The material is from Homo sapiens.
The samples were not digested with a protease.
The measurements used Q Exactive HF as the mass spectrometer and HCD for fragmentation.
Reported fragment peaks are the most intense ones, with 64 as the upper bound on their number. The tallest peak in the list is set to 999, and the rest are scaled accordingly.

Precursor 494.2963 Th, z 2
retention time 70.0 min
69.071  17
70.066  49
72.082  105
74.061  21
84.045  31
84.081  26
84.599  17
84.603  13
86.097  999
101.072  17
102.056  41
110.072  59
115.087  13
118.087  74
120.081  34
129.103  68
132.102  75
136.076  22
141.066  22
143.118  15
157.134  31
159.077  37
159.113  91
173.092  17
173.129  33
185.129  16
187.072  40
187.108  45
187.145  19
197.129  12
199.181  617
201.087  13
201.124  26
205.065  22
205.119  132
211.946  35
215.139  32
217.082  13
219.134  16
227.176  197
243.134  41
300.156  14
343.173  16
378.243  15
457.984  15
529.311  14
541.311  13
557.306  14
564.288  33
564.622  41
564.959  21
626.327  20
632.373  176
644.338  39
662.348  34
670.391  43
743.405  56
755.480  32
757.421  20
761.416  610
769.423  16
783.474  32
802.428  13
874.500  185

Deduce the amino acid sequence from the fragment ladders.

Taking the precursor at m/z 494.2963 with its charge of 2+, we get a neutral mass of 986.578 Da.

y ladder, read from the C-terminal end, beginning with water plus a proton (19.018):
y1 118.087: +99.069 = V
y2 205.119: +87.032 = S
y ion 632.373: +427.254 = a gap, left open
y ion 761.416: +129.043 = E
y ion 874.500: +113.084 = L/I
The gap from the last y ion to the whole peptide (MH+) is 113.09, which corresponds to L/I

b series, N-terminal end first, starting from the mass of a proton (1.007):
b2 227.176: +226.169 = possibly L/I + L/I
b ion 670.391: +443.215 = a gap, left open
b ion 783.474: +113.083 = L/I
Difference between MH+ less water and the last b ion: 186.10 = maybe S + V; order not shown

b 670.391 plus y 632.373 differs from the neutral mass plus two protons by 314.17 = maybe K + W; order not shown

The steps fix LLE[314.17 Da]LSV, where a mass stands for residues that they leave open. L stands for leucine or isoleucine, which have the same mass.

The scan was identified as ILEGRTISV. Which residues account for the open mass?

314.17 = GRT (calculated 314.170)
Its calculated mass is 986.576 Da, and the precursor gives 986.578.

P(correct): 0.99
Peak labels:
| m/z | ion |
|---|---|
| 72.082 | V immonium |
| 74.061 | T immonium |
| 84.045 | E-H2O immonium |
| 86.097 | L/I immonium |
| 102.056 | E immonium |
| 118.087 | y1+ |
| 159.077 | internal-EG-CO |
| 173.129 | internal-IS-CO |
| 187.072 | internal-EG |
| 187.108 | y2-H2O+ |
| 187.145 | internal-TI-CO |
| 197.129 | internal-TI-H2O |
| 199.181 | a2+ |
| 201.124 | internal-IS |
| 205.119 | y2+ |
| 215.139 | internal-TI |
| 227.176 | b2+ |
| 243.134 | internal-LE |
| 300.156 | internal-LEG |
| 343.173 | internal-EGR |
| 632.373 | y6+ |
| 670.391 | b6+ |
| 743.405 | y7-H2O+ |
| 755.480 | a7+ |
| 761.416 | y7+ |
| 783.474 | b7+ |
| 874.500 | y8+ |